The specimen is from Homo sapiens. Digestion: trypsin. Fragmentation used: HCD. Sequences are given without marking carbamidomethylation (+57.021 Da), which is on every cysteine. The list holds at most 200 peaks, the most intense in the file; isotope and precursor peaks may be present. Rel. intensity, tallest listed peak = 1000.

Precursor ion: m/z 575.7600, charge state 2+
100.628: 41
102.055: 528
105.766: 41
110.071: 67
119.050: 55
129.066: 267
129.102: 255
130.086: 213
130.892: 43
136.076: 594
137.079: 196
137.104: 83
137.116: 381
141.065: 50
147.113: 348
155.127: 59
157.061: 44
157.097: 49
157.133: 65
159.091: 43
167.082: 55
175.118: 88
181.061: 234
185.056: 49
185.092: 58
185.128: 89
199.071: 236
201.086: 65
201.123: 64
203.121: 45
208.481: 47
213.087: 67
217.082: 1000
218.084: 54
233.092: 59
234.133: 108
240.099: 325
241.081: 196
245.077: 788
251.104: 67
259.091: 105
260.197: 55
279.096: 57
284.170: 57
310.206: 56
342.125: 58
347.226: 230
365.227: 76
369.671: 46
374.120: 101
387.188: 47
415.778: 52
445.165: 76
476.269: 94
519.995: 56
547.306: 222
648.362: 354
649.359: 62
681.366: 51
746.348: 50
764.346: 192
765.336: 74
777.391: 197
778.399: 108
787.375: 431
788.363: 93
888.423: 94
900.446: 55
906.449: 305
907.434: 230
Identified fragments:
y1 +K 147.113
y2 +I 260.197
y3 +S 347.226
y4 +E 476.269
y5 +A 547.306
y6 +T 648.362
y7 +Q[+0.9840] 777.391
y8 +E 906.449
b2 +DE 245.077
b3 +E 374.120
y1-H2O 129.102
y1-NH3 130.086
y8-H2O 888.423
a2 217.082
imm(E) 102.055
a2+i 218.084
y7+i 778.399
Best match: DEEQ[+0.9840]TAESIK (prob. 0.99)
Modifications: deamidation on Q4
Elemental formula: C46H75N11O23
Theoretical neutral mass: 1149.5037 Da
Mass error: +1.5 ppm
Bond coverage: 8 of 9
Protein match: DNA replication licensing factor MCM6 (MCM6, Q14566)
Location: 317-326
Taxon: Homo sapiens
Order not fixed by the main ion series: D1-E2